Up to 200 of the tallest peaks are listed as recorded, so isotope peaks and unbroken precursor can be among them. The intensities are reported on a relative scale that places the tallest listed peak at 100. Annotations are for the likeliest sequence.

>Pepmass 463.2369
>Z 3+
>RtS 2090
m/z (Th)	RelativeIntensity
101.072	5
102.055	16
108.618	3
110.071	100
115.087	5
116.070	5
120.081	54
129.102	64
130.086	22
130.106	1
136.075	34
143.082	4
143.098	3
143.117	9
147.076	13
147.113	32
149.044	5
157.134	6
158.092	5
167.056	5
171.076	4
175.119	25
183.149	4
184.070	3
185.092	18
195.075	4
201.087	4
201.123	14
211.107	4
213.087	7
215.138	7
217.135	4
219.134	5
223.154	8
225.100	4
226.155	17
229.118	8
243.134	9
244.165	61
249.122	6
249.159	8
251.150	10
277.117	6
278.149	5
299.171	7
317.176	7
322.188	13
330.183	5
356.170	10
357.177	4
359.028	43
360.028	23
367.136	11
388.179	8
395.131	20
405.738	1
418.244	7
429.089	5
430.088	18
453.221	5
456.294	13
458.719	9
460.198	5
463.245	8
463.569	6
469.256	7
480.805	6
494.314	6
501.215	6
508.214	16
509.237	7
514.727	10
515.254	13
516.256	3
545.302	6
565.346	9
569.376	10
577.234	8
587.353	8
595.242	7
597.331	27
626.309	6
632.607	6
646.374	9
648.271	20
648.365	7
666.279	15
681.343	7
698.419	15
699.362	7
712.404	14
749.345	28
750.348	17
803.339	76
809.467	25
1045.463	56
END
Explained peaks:
mz,ion
147.11,y1
244.17,y2
395.13,b3
508.21,b4
595.24,b5
666.28,b6
803.34,b7
458.72,b8++
1045.46,b9
129.10,y1-H2O
130.09,y1-NH3
226.16,y2-H2O
577.23,b5-H2O
648.27,b6-H2O
514.73,b9-NH3++
367.14,a3
322.19,int. AHL
102.06,immonium E
110.07,immonium H
130.11,y1-H2O M+1
Putative peptide: [Formyl]-NDHISAHLEVPK
Certainty: 0.90
Mods: formylation on the N-terminus | Formula: C60H94N18O20 | Mass error: -0.2 ppm | Backbone bonds with an ion: 9 of 11 | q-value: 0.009 | Species: Mus musculus | Order not shown by the fragments: N1-H3

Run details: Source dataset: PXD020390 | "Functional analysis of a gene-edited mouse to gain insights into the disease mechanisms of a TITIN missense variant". Species: Mus musculus. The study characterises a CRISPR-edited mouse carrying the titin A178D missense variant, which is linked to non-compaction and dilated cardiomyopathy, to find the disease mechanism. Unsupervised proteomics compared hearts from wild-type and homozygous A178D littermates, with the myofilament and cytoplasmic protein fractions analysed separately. Conditions of this sample: material: heart. Proteolysis: trypsin. These spectra were measured on Q Exactive.